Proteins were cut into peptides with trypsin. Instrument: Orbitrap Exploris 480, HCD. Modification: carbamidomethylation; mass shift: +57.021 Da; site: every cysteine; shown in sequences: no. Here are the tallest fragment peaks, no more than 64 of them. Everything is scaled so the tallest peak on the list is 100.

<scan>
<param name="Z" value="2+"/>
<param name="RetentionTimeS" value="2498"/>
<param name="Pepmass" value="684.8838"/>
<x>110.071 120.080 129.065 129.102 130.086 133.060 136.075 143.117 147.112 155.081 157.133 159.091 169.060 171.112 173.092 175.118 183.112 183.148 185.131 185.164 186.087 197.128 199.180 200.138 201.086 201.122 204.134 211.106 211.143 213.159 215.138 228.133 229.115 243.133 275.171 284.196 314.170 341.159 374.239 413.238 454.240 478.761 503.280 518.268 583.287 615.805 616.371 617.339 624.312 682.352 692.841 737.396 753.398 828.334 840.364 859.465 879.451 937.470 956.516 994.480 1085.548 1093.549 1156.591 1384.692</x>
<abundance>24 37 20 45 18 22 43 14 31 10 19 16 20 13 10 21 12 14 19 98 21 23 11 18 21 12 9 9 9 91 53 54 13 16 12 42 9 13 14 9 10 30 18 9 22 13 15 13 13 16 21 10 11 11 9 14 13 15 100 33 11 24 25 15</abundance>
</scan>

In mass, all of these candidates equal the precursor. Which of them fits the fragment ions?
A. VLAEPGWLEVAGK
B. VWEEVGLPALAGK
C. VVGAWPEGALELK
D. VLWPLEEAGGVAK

VLAEPGWLEVAGK, labeled A.

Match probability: 0.99
Fragment ions: y1-H2O at 129.102; y1-NH3 at 130.086; y1 at 147.112; imm W at 159.091; a2 at 185.164; y2 at 204.134; b2 at 213.159; int(VAG) at 228.133; y3 at 275.171; b3 at 284.196; int(LAE) at 314.170; int(PGW) at 341.159; y4 at 374.239; b4 at 413.238; int(PGWL) at 454.240; y9²⁺ at 478.761; y5 at 503.280; int(PGWLE) at 583.287; y6 at 616.371; int(PGWLEV) at 682.352; b7 at 753.398; y8 at 859.465; y9 at 956.516; y10 at 1085.548; y11 at 1156.591